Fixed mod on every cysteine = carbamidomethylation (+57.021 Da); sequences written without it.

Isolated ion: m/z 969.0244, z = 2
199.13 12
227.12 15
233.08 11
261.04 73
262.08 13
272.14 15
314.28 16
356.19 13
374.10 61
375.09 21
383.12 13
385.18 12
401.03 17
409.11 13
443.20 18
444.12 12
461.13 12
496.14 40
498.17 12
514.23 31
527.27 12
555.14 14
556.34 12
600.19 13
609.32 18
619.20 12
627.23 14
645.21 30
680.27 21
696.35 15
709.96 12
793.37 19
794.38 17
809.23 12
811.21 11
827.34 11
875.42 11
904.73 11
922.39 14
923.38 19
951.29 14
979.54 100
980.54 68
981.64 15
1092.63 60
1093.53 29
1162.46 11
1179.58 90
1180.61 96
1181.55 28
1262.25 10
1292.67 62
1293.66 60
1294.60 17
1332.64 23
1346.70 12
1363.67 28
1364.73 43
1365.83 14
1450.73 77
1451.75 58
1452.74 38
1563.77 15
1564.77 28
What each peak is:
m/z 233.08: a(2)
m/z 261.04: b(2)
m/z 262.08: y(2)
m/z 356.19: b(3)-18
m/z 374.10: b(3)
m/z 375.09: b(3) isotope
m/z 409.11: y(3)
m/z 496.14: y(4)
m/z 609.32: y(5)
m/z 627.23: b(6)-18
m/z 645.21: b(6)
m/z 680.27: y(6)
m/z 793.37: y(7)
m/z 827.34: b(8)-18
m/z 922.39: y(8)
m/z 979.54: y(9)
m/z 980.54: y(9) isotope
m/z 1092.63: y(10)
m/z 1093.53: y(10) isotope
m/z 1179.58: y(11)
m/z 1292.67: y(12)
m/z 1293.66: y(12) isotope
m/z 1346.70: y(13)-17
m/z 1363.67: y(13)
m/z 1450.73: y(14)
m/z 1451.75: y(14) isotope
m/z 1563.77: y(15)
Match: MELLSALSLGELALSFSR, probability 99%
PTMs: none
Elemental formula: C86H145N21O27S
Precursor error: +0.2 ppm
Bond coverage: 15 of 17
Protein: Trimeric intracellular cation channel type A (TMEM38A, Q9H6F2)
Residues: 1-18
Species: Homo sapiens
Neutral mass: 1936.034 Da
Order not fixed by the main ion series: M1-E2, S17-R18

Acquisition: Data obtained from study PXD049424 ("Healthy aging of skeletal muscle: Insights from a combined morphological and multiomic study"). Sample from Homo sapiens. Label-free proteomic profiling of healthy human skeletal muscle biopsies from two groups, to describe molecular differences in muscle under physiological conditions. The proteomes of the two groups were compared as part of a combined morphological, transcriptomic and proteomic study. Conditions of this sample: material: skeletal muscle biopsy; clinical group: healthy (no neuromuscular disorder); extract: whole tissue protein lysate, tryptic digest. The digest was prepared with trypsin. MS instrument: Orbitrap Fusion Lumos | fragmentation: HCD. Expect fragment mass errors of up to 0.5 m/z.